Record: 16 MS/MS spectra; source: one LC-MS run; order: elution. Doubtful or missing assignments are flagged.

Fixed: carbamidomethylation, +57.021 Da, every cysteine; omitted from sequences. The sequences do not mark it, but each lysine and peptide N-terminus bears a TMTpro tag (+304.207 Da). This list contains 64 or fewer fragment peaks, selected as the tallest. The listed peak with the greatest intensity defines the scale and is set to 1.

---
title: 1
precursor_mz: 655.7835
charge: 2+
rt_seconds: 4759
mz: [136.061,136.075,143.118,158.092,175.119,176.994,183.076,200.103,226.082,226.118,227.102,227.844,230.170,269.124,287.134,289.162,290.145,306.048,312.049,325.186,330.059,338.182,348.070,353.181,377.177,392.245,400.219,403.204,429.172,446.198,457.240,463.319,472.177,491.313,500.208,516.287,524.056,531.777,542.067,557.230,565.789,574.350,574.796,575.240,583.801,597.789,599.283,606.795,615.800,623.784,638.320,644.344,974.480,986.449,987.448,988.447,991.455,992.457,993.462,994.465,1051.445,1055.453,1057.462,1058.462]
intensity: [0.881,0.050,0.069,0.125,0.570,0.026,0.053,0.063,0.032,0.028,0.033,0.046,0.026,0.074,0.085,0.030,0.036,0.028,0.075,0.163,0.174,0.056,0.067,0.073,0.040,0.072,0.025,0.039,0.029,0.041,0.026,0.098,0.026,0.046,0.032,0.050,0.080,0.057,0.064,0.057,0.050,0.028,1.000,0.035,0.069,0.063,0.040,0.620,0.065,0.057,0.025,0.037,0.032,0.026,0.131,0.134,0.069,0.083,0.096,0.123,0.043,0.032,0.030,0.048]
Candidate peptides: {"SVM[+15.9949]ES[+79.9663]SDR": "95%"}
Precursor mass error: -1.6 ppm; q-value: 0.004; Neutral mass: 1309.552 Da
Identified fragments:
606.795: precursor-H3PO4++
175.119: y1
158.092: y1-NH3
463.319: a2
392.245: b1
623.784: precursor-CH4SO++
491.313: b2
446.198: y4-H3PO4
377.177: y3
290.145: y2
575.240: y5-H3PO4
574.350: b3-CH4SO

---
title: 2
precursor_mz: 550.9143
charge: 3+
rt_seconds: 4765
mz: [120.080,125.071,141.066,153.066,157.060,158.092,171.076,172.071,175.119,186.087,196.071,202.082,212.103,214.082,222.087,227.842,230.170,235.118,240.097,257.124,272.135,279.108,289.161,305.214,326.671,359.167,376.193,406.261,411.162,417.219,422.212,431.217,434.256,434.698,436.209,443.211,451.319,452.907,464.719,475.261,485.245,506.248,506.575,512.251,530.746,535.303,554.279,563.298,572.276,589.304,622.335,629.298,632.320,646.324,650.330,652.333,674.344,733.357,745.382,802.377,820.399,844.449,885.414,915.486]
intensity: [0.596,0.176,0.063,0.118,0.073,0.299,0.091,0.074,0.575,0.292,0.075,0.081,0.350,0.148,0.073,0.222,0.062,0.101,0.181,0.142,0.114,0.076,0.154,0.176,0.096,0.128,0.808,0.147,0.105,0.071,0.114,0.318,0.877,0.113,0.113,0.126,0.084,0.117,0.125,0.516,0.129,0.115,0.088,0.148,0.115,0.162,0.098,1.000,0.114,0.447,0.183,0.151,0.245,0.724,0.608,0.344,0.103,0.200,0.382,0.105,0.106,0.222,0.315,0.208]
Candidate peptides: {"EESTS[+79.9663]SGNVSNR": "80%", "EESTSS[+79.9663]GNVSNR": "10%"}
Positional isomers that this scan does not fully resolve.
Neutral mass: 1649.721 Da
Identified fragments under the best match:
563.298: b2
434.256: b1
376.193: y3
646.324: y6
650.330: b3
175.119: y1
475.261: y4
589.304: y5
158.092: y1-NH3
632.320: b3-H2O
733.357: y7
622.335: a3
305.214: intact tag
535.303: a2
289.161: y2
629.298: y6-NH3
406.261: a1
359.167: y3-NH3
572.276: y5-NH3
272.135: y2-NH3
820.399: b5-H3PO4
802.377: y8-H3PO4
202.082: int(SN)
172.071: int(GN)

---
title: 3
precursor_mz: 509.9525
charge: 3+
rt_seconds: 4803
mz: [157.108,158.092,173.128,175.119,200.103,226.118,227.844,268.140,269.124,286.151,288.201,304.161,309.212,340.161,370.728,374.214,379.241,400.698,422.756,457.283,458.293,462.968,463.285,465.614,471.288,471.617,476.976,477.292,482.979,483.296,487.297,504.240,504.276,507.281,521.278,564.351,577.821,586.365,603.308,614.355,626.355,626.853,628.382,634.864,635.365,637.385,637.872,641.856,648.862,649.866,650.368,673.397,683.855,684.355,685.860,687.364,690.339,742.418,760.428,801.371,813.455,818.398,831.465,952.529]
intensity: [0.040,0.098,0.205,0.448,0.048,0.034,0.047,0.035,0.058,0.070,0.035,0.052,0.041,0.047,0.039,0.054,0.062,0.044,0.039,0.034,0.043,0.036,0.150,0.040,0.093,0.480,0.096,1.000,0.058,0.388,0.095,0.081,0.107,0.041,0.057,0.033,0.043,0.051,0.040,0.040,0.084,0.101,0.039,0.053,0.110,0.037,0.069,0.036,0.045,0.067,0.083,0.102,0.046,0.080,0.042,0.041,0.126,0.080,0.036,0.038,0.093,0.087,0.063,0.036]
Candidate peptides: {"RRAS[+79.9663]SVLAQR": "98%"}
Precursor mass error: -0.7 ppm; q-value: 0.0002; Neutral mass: 1526.836 Da
Identified fragments:
477.292: precursor-H3PO4+++
175.119: y1
504.276: precursor-NH3+++
673.397: y6
158.092: y1-NH3
487.297: y4
813.455: y8-H3PO4
742.418: y7-H3PO4
286.151: y2-NH3
379.241: b4-H3PO4++
521.278: b6++
374.214: y3
586.365: y5
200.103: int(AQ)
577.821: b7++
309.212: b2++
157.108: y1-H2O
422.756: b5-H3PO4++
628.382: b9-H3PO4++
564.351: b8-H3PO4++

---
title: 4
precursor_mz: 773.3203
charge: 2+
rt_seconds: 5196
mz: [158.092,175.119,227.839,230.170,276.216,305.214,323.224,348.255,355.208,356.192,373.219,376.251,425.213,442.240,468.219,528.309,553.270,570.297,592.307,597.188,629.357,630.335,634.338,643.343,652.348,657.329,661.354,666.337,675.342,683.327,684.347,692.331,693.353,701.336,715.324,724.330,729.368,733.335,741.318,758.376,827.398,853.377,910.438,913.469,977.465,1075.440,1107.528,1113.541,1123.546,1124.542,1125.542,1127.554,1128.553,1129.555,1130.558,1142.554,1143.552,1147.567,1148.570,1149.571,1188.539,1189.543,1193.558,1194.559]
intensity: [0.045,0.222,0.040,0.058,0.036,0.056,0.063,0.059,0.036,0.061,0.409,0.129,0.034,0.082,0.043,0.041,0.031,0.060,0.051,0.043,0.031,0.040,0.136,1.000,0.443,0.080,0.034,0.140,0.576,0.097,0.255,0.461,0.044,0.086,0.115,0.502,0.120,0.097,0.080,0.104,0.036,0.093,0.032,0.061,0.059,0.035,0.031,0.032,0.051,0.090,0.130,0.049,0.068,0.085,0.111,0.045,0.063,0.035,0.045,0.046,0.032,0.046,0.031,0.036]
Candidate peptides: {"AM[+15.9949]S[+79.9663]TSQS[+79.9663]PTR": "95%"}
Precursor mass error: -0.5 ppm; Neutral mass: 1544.626 Da
Identified fragments:
724.330: precursor-H3PO4++
373.219: y3
175.119: y1
376.251: b1
758.376: y7-H3PO4
442.240: y4-H3PO4
741.318: precursor-CH4SO++
657.329: y6-H3PO4
356.192: y3-NH3
570.297: y5-H3PO4
348.255: a1
305.214: intact tag
592.307: b3-H3PO4
158.092: y1-NH3
693.353: b4-H3PO4
355.208: y3-H2O
1075.440: b7-H3PO4

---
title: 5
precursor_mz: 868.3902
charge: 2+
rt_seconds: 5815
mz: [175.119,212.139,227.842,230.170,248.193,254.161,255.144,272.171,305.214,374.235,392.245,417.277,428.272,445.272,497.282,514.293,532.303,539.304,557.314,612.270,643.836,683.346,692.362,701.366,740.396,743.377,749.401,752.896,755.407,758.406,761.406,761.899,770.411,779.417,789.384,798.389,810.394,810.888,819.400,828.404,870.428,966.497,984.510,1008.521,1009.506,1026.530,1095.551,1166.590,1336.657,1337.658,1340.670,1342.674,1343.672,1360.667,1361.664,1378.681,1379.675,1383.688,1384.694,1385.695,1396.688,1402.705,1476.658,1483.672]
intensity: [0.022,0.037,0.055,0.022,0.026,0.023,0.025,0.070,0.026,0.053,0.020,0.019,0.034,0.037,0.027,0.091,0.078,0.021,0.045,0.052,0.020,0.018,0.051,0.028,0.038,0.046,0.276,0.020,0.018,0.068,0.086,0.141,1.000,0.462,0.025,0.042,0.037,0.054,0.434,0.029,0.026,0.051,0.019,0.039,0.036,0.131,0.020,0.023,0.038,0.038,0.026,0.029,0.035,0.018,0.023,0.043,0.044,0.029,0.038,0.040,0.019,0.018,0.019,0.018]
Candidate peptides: {"S[+79.9663]AS[+79.9663]PSVGEERPR": "98%"}
Precursor mass error: -0.3 ppm; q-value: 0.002; Neutral mass: 1734.766 Da
Identified fragments:
819.400: precursor-H3PO4++
1026.530: y9
272.171: y2
612.270: b3-H3PO4
743.377: y6
557.314: y4
1008.521: y9-H2O
445.272: b2-H3PO4
1009.506: y9-NH3
428.272: y3
305.214: intact tag
255.144: y2-NH3
254.161: y2-H2O
1166.590: y11-H3PO4
175.119: y1
539.304: y4-H2O
1095.551: y10-H3PO4

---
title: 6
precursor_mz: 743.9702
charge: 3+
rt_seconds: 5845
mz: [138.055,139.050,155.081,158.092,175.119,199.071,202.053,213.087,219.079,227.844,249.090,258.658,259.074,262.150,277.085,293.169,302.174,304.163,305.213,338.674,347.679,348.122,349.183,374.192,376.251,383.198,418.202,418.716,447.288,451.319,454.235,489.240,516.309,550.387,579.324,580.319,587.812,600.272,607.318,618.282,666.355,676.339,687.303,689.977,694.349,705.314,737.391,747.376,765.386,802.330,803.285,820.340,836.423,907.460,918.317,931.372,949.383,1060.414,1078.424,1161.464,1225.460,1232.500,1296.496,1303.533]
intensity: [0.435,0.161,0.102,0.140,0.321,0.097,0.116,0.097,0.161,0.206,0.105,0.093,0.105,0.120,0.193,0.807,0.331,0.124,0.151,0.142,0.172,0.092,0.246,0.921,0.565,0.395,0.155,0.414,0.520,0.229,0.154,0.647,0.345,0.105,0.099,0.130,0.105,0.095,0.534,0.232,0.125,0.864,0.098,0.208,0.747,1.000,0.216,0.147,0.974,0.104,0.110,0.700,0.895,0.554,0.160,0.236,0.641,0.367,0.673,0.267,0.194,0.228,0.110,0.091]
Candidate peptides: {"AACSAAAM[+15.9949]EEDSEAS[+79.9663]SSR": "90%", "AACSAAAM[+15.9949]EEDSEASS[+79.9663]SR": "5%"}
Positional isomers that this scan does not fully resolve.
Precursor mass error: +0.0 ppm; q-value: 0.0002; Neutral mass: 2228.889 Da
Identified fragments under the best match:
705.314: y7-H3PO4
765.386: b5
836.423: b6
676.339: b4-H2O
694.349: b4
820.340: y8-H3PO4
1078.424: y10-H3PO4
489.240: y5-H3PO4
949.383: y9-H3PO4
376.251: b1
907.460: b7
607.318: b3
447.288: b2
175.119: y1
349.183: y3
618.282: y6-H3PO4
737.391: a5
1225.460: y11-H3PO4
277.085: int(M[+15.9949]E)
219.079: int(AM[+15.9949])
918.317: y8
418.202: y4-H3PO4
305.213: intact tag
747.376: b5-H2O
158.092: y1-NH3
666.355: a4
262.150: y2
803.285: y7
1296.496: y12-H3PO4
249.090: int(M[+15.9949]E-CO)
259.074: int(M[+15.9949]E-H2O)
579.324: a3
348.122: int(AM[+15.9949]E)

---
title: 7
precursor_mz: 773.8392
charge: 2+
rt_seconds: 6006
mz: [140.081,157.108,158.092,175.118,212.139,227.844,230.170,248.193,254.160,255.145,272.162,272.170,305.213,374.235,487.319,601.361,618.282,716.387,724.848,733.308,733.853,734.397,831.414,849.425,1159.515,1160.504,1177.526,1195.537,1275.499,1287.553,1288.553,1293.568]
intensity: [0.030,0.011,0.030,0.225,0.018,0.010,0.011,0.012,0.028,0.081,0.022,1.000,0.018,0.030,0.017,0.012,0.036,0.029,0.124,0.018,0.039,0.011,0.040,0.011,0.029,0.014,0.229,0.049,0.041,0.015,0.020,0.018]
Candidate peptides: {"S[+79.9663]LNDDGSSDPR": "99%"}
Precursor mass error: +0.4 ppm; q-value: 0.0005; Neutral mass: 1545.664 Da
Identified fragments:
272.170: y2
1177.526: b9-H3PO4
175.118: y1
724.848: precursor-H3PO4++
255.145: y2-NH3
1275.499: b9
831.414: b5-H3PO4
618.282: y6
158.092: y1-NH3
716.387: b4-H3PO4
254.160: y2-H2O
305.213: intact tag
733.308: y7
487.319: b2-H3PO4
601.361: b3-H3PO4
157.108: y1-H2O

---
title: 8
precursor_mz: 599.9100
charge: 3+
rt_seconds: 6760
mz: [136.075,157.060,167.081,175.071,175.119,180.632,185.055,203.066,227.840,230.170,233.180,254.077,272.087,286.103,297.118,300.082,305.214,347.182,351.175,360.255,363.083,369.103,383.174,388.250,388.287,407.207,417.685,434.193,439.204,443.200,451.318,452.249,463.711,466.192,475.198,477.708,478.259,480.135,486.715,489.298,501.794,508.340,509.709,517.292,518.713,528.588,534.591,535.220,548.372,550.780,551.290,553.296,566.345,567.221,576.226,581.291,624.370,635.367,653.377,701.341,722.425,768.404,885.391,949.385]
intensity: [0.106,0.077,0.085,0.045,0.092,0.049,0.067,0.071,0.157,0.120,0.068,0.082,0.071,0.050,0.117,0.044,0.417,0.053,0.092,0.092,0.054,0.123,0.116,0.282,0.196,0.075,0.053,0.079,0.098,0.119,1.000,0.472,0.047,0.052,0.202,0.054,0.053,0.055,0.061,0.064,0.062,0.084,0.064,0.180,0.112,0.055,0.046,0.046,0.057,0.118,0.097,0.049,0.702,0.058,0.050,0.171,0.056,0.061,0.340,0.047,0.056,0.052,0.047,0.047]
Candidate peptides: {"M[+15.9949]ES[+79.9663]DS[+79.9663]DSDK": "98%"}
Precursor mass error: +0.4 ppm; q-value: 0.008; Neutral mass: 1796.708 Da
Identified fragments:
451.318: y1
566.345: y2
452.249: b1
305.214: intact tag
653.377: y3
517.292: b2-CH4SO
581.291: b2
635.367: y3-H2O
768.404: y4
553.296: a2

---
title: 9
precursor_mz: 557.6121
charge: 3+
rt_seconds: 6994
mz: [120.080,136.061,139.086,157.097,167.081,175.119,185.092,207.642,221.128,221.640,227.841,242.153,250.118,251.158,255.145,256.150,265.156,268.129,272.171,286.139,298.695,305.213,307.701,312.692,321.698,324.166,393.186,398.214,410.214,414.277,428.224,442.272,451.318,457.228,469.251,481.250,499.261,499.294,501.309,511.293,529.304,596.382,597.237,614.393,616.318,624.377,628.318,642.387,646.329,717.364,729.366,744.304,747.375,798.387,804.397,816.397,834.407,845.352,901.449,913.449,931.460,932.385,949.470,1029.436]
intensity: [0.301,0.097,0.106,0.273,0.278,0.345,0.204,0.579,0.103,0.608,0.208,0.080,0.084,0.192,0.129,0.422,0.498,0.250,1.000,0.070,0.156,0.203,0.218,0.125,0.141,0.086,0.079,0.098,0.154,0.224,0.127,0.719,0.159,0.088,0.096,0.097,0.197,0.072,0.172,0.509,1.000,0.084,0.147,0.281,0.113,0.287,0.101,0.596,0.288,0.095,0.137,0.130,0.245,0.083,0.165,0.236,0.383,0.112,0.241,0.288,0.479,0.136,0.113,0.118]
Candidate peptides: {"HSLPSTFASS[+79.9663]PR": "95%"}
Precursor mass error: -0.3 ppm; Neutral mass: 1669.814 Da
Identified fragments:
272.171: y2
529.304: b2
442.272: b1
221.640: b1++
642.387: b3
511.293: b2-H2O
265.156: b2++
931.460: y9-H3PO4
256.150: b2-H2O++
834.407: y8-H3PO4
175.119: y1
120.080: imm F
646.329: y6-H3PO4
624.377: b3-H2O
614.393: a3
167.081: int(PS-H2O)
157.097: int(PS-CO)
268.129: int(PST-H2O)
747.375: y7-H3PO4
414.277: a1
185.092: int(PS)
305.213: intact tag
499.261: y5-H3PO4
501.309: a2
597.237: y5
321.698: b3++
932.385: y8
744.304: y6
255.145: y2-NH3
428.224: y4-H3PO4
312.692: b3-H2O++
1029.436: y9
845.352: y7
286.139: int(PST)

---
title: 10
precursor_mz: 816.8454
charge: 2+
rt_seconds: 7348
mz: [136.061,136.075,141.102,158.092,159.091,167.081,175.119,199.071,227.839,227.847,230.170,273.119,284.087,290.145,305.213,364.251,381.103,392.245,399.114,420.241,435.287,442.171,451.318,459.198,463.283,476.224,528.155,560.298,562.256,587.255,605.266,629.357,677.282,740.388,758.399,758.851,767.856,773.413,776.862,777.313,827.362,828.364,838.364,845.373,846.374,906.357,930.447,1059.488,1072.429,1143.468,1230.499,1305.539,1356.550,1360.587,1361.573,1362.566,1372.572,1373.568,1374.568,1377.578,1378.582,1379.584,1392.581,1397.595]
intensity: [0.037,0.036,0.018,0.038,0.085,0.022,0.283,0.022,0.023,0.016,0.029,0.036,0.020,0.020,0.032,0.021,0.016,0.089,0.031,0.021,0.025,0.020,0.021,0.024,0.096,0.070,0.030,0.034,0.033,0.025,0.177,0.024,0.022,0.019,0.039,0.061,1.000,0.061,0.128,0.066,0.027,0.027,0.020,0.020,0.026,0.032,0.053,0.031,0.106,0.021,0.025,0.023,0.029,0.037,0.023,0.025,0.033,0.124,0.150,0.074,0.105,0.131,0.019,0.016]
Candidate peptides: {"SAPS[+79.9663]EGDEWDR": "99%"}
Precursor mass error: -1.6 ppm; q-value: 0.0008; Neutral mass: 1631.676 Da
Identified fragments:
767.856: precursor-H3PO4++
175.119: y1
605.266: y4
1072.429: y9-H3PO4
463.283: b2
392.245: b1
159.091: imm W
476.224: y3
777.313: y6
930.447: b7-H3PO4
758.399: b5-H3PO4
158.092: y1-NH3
1360.587: b10-H3PO4
273.119: y2-NH3
305.213: intact tag
906.357: y7
1059.488: b8-H3PO4
587.255: y4-H2O
435.287: a2
629.357: b4-H3PO4
459.198: y3-NH3
1143.468: y10-H3PO4
364.251: a1
290.145: y2
838.364: b5-H2O

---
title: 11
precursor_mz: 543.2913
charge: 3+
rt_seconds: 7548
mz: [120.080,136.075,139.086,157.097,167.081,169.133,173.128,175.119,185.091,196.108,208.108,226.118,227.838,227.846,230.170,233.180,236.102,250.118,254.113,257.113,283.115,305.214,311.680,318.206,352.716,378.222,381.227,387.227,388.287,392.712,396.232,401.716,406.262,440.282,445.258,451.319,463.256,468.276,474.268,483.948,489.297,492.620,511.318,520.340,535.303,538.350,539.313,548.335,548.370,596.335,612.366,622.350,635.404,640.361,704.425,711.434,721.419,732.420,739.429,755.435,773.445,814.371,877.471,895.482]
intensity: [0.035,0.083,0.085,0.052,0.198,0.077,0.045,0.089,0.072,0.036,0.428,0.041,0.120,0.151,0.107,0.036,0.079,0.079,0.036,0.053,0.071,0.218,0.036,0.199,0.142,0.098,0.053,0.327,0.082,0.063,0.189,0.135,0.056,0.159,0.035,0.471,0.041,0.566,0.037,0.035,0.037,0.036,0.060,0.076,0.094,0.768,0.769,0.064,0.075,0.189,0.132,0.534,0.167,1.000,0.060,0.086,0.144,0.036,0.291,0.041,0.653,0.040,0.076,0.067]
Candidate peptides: {"YATVSS[+79.9663]PSK": "95%"}
Precursor mass error: +0.3 ppm; Neutral mass: 1626.852 Da
Identified fragments:
640.361: b3
539.313: b2
538.350: y2
468.276: b1
622.350: b3-H2O
451.319: y1
739.429: b4
305.214: intact tag
318.206: y3++
167.081: int(PS-H2O)
396.232: y5-H3PO4++
635.404: y3
440.282: a1
721.419: b4-H2O
352.716: y4-H3PO4++
612.366: a3
711.434: a4
136.075: imm Y
520.340: y2-H2O
185.091: int(PS)
895.482: b6-H3PO4
511.318: a2
704.425: y4-H3PO4
157.097: int(PS-CO)

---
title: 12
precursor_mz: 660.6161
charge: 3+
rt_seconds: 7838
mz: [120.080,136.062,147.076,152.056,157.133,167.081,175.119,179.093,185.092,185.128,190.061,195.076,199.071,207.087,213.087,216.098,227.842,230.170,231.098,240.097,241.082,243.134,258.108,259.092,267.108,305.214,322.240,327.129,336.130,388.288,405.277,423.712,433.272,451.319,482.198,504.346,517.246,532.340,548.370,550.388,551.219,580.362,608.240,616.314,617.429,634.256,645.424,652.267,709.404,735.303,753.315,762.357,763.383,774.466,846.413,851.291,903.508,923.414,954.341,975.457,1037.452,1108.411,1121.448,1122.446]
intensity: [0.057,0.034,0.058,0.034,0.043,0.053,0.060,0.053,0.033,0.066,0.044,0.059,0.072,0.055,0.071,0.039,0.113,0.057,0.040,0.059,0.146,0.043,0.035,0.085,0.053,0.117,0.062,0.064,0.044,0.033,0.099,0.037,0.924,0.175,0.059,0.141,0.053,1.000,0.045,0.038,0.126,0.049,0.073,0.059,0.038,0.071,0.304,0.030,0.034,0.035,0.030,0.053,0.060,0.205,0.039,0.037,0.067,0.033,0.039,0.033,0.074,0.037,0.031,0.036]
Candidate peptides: {"QVIEEQTTS[+79.9663]HES[+79.9663]Q": "45%", "QVIEEQTT[+79.9663]SHES[+79.9663]Q": "25%", "QVIEEQT[+79.9663]TSHES[+79.9663]Q": "20%"}
Positional isomers that this scan does not fully resolve.
Neutral mass: 1978.826 Da
Identified fragments under the best match:
532.340: b2
433.272: b1
645.424: b3
774.466: b4
241.082: int(EE-H2O)
504.346: a2
305.214: intact tag
405.277: a1
259.092: int(EE)
903.508: b5
240.097: int(EQ-H2O)
482.198: y4-H3PO4
147.076: y1
267.108: int(HE)
243.134: int(IE)
231.098: int(EE-CO)
216.098: y2-H3PO4
617.429: a3
851.291: y7-H3PO4
258.108: int(EQ)

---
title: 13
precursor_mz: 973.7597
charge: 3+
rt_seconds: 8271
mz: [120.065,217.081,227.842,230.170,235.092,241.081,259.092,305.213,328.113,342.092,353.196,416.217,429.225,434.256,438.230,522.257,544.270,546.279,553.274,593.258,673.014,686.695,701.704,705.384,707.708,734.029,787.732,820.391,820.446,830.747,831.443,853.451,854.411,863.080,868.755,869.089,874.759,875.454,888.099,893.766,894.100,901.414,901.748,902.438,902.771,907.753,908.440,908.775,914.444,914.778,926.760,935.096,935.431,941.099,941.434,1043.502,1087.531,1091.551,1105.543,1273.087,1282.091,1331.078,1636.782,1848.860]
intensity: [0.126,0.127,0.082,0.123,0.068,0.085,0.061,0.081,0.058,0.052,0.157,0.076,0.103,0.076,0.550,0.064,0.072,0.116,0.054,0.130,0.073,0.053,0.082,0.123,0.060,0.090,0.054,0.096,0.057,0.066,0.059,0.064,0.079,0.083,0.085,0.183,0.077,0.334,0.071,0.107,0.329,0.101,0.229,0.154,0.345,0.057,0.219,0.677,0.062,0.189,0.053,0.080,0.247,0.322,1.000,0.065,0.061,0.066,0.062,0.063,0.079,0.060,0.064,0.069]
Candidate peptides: {"ERDTS[+79.9663]PDKGELVS[+79.9663]DEEEDT": "85%", "other": "15%"}
Precursor mass error: -1.1 ppm; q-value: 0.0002; Neutral mass: 2918.257 Da
Identified fragments:
941.434: precursor-H3PO4+++ 13C
438.230: b5-H3PO4++
875.454: b5-H3PO4
941.099: precursor-H3PO4+++
353.196: b3++
902.438: b10++
593.258: b7++
217.081: y2-H2O
120.065: y1
705.384: b3
305.213: intact tag
434.256: b1
544.270: b7-H3PO4++
1848.860: y14-H3PO4
235.092: y2
853.451: b10-H3PO4++
1636.782: y12-H3PO4
1087.531: b7-H3PO4

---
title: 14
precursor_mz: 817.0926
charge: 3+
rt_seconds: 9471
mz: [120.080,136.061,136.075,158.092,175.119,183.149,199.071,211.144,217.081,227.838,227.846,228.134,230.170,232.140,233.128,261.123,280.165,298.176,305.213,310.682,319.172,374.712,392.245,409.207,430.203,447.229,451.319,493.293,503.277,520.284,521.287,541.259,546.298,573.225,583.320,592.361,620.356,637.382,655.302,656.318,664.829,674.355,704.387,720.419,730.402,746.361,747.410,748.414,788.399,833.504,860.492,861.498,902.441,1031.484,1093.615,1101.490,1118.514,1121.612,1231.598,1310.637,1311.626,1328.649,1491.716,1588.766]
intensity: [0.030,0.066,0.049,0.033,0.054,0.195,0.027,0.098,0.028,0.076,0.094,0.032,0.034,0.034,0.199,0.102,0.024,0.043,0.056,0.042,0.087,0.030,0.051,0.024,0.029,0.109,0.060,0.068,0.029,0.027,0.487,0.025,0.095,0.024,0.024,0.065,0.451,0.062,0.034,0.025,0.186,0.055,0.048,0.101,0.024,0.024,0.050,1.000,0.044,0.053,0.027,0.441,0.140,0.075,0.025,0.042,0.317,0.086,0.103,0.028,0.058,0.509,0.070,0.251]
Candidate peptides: {"SEVQIPYPLSENNQVQSGR": "99%"}
Precursor mass error: -0.4 ppm; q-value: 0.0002; Neutral mass: 2448.256 Da
Identified fragments:
748.414: b4
1328.649: y12
521.287: b2
620.356: b3
861.498: b5
1118.514: y10
1588.766: y14
233.128: int(PY-CO)
183.149: int(IP-CO)
664.829: y12++
902.441: y8
447.229: y4
1231.598: y11
261.123: int(PY)
720.419: a4
211.144: int(IP)
546.298: y5
319.172: y3
1121.612: b7
1031.484: y9
1491.716: y13
493.293: a2
592.361: a3
1311.626: y12-NH3
305.213: intact tag
674.355: y6
175.119: y1
833.504: a5
392.245: b1
136.075: imm Y
788.399: y7
298.176: int(PLS)
1101.490: y10-NH3
655.302: int(PLSENN)
232.140: y2
158.092: y1-NH3
228.134: int(VQ)
430.203: y4-NH3
503.277: b2-H2O
1310.637: y12-H2O
217.081: int(SE)
199.071: int(SE-H2O)
656.318: y12-NH3++
541.259: int(PLSEN)
1093.615: a7
280.165: int(PLS-H2O)
730.402: b4-H2O
746.361: y13++

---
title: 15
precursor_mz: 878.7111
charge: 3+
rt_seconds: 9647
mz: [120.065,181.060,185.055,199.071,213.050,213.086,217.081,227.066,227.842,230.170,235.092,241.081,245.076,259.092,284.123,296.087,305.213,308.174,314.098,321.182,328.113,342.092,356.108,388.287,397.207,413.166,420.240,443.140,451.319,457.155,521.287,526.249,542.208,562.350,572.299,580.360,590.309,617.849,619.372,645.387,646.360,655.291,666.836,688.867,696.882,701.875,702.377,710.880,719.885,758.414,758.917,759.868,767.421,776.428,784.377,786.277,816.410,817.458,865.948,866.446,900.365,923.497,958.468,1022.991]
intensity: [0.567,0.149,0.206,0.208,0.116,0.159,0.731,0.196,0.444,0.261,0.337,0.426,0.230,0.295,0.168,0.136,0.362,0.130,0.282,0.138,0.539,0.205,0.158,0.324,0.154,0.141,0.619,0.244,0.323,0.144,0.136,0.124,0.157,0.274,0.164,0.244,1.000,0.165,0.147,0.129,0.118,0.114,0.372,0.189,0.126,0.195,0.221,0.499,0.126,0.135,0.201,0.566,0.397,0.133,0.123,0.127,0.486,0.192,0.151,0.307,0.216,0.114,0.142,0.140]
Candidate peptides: {"DTS[+79.9663]PDKGELVS[+79.9663]DEEEDT": "98%"}
Precursor mass error: -2.0 ppm; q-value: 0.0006; Neutral mass: 2633.111 Da
Identified fragments:
590.309: b3-H3PO4
217.081: y2-H2O
420.240: b1
120.065: y1
759.868: b8++
710.880: b8-H3PO4++
816.410: b9++
767.421: b9-H3PO4++
666.836: b6++
305.213: intact tag
235.092: y2
866.446: b10++ 13C
900.365: b5
617.849: b6-H3PO4++
865.948: b10++
619.372: int(KGE)
521.287: b2
645.387: int(PDK)
646.360: b7-H3PO4++

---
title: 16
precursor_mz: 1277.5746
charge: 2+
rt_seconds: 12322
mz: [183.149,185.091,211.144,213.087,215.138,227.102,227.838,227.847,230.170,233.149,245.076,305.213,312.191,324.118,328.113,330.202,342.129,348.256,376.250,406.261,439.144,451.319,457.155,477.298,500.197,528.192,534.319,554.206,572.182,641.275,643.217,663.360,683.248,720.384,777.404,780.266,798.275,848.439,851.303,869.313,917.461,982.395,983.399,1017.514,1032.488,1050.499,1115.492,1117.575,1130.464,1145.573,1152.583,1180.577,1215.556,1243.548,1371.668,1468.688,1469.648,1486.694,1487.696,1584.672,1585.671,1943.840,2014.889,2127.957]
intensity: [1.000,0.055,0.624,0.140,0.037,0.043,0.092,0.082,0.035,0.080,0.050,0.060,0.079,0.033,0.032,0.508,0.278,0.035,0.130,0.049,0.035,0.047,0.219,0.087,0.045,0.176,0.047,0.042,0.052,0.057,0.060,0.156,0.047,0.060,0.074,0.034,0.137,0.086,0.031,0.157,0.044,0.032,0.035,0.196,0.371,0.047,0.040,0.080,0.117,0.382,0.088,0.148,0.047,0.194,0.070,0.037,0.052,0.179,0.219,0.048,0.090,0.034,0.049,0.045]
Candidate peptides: {"ATGEGGAS[+79.9663]DLPEDPDEDAIPIT": "99%"}
Precursor mass error: +0.6 ppm; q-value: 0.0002; Neutral mass: 2553.135 Da
Identified fragments:
330.202: y3
1145.573: b10-H3PO4
1032.488: b9-H3PO4
342.129: int(PED)
1487.696: b13-H3PO4 13C
457.155: int(EDPD)
1243.548: b10
1486.694: b13-H3PO4
528.192: int(PDEDA)
663.360: b4
376.250: b1
1130.464: b9
1585.671: b13 13C
477.298: b2
848.439: b7
233.149: y2
312.191: y3-H2O
777.404: b6
1371.668: b12-H3PO4
720.384: b5
305.213: intact tag
641.275: int(PDEDAI)
1469.648: b12
1584.672: b13
1215.556: a10
683.248: int(PEDPDE)
534.319: b3
917.461: b8-H3PO4
554.206: int(PEDPD)
215.138: y2-H2O
348.256: a1
324.118: int(PED-H2O)
328.113: int(DPD)

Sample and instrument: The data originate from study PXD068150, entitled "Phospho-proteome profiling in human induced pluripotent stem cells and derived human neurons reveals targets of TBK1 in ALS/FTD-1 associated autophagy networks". Species: Homo sapiens. Cell pellets lysed in guanidine HCl, reduced, alkylated, LysC/trypsin digested, TMTpro 18-plex labelled and pooled; TiO2 phosphopeptide enrichment with flow-through kept; high-pH reversed-phase fractionation; Orbitrap LC-MS/MS with HCD MS2. Sample conditions: method: TMTpro 18-plex, Orbitrap HCD MS2. Proteolysis was carried out with trypsin. Tandem mass spectra were obtained by HCD.